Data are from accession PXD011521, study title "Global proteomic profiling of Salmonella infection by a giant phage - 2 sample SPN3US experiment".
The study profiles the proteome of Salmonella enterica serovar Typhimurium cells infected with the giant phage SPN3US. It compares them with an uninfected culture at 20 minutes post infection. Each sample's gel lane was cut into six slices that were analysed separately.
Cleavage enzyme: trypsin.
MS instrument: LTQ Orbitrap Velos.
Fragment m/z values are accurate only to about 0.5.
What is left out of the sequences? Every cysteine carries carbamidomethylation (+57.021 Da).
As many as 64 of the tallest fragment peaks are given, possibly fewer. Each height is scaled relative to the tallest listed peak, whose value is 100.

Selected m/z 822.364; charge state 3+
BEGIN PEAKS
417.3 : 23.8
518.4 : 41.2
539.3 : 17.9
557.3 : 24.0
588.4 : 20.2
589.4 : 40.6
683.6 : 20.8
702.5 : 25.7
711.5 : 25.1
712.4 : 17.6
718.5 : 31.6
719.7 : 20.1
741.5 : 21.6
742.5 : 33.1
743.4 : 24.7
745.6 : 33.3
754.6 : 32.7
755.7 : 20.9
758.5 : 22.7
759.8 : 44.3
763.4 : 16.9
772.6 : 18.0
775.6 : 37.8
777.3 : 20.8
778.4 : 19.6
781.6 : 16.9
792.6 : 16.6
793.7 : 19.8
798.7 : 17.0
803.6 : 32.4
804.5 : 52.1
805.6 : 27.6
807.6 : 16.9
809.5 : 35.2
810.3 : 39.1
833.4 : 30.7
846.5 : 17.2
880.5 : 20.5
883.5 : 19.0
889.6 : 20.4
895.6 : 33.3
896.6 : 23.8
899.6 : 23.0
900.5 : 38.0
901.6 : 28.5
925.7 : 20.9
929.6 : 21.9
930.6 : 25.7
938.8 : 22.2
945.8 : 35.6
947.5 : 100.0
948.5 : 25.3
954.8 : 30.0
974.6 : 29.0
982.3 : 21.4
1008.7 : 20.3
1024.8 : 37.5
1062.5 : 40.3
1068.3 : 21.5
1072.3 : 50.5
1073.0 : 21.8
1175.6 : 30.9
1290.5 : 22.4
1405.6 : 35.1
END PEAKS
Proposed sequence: ELAGWMCDVLDN(deam)INDEATIER, 90%
Modified residues: deamidation on N12
Elemental formula: C103H161N27O39S2
Theoretical neutral mass: 2464.0886 Da
Intensity explained: 40%
Measured neutral mass: 2464.070 Da
Fragment ions: y3 417.3, y4 518.4, y5 589.4, y6 718.5, y7 833.4, y8 947.5, y12 2+ 702.5, y14 2+ 809.5, y15 2+ 889.6, y16 2+ 954.8, b5 557.3, b9 1062.5, b12 1405.6, b13 2+ 759.8, b17 2+ 974.6, b18 2+ 1024.8, y15-H2O 2+ 880.5, b5-H2O 539.3, y10 2+ or b10 2+ 588.4, y10 or b10 1175.6, b11 or y11 1290.5, y8 M+1 948.5